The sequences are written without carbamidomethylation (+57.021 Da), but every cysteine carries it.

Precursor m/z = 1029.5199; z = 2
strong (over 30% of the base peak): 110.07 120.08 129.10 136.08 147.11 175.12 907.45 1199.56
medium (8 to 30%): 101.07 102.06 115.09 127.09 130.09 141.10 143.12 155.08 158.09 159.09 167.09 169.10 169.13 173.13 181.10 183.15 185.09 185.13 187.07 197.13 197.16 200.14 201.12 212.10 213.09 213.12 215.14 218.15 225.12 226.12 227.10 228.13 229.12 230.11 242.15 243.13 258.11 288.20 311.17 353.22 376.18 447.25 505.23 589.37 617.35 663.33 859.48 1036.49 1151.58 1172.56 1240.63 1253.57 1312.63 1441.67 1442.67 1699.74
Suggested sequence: KIEFVEIYEPFSETQAK [99%]
Modified residues: none
Elemental formula: C96H144N20O30
Monoisotopic mass: 2057.0357 Da
Precursor error: -5.1 ppm
Share of listed intensity explained: 51%
Cleavages seen: 9 of 16
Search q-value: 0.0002
Explained peaks:
y_1: 147.11
y_2: 218.15
y_4: 447.25
y_6: 663.33
y_8: 907.45
y_9: 1036.49
y_10: 1199.56
y_11: 1312.63
y_12: 1441.67
b_5: 617.35
b_7: 859.48
b_9: 1151.58
y_1-H2O: 129.10
y_1-NH3: 130.09
y_2-H2O: 200.14
y_2-NH3: 201.12
b_3-H2O: 353.22
a_5: 589.37
internal EFV: 376.18
internal EFVE: 505.23
imm Q: 101.07
imm E: 102.06
imm F: 120.08
imm Y: 136.08
y_12 isotope: 1442.67

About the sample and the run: Digestion of the proteins employed trypsin. Instrument: Q Exactive HF, HCD.